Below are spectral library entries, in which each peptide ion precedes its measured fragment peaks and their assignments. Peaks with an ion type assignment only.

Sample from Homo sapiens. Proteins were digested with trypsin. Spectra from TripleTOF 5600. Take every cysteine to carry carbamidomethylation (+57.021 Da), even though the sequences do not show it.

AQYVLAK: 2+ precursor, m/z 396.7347
* 86.099 Th, 22 <immonium L/I>
* 129.101 Th, 12 <y1-H2O>
* 136.078 Th, 9 <immonium Y>
* 147.114 Th, 12 <y1>
* 200.104 Th, 29 <b2>
* 218.150 Th, 13 <y2>
* 331.238 Th, 20 <y3>
* 430.300 Th, 14 <y4>
* 593.369 Th, 100 <y5>
* 721.421 Th, 9 <y6>
Probability correct: 99%

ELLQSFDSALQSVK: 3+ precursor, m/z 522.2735
* 243.133 Th, 17 <b2>
* 333.216 Th, 16 <y3>
* 338.212 Th, 20 <b3-H2O>
* 443.264 Th, 13 <y4-H2O>
* 444.247 Th, 29 <y4-NH3>
* 461.264 Th, 38 <y4>
* 466.266 Th, 16 <b4-H2O>
* 553.299 Th, 12 <b5-H2O>
* 571.309 Th, 31 <b5>
* 574.353 Th, 100 <y5>
* 645.395 Th, 27 <y6>
* 718.366 Th, 13 <b6>
* 732.416 Th, 36 <y7>
* 847.447 Th, 13 <y8>
* 902.427 Th, 15 <b8-H2O>
Probability correct: 99%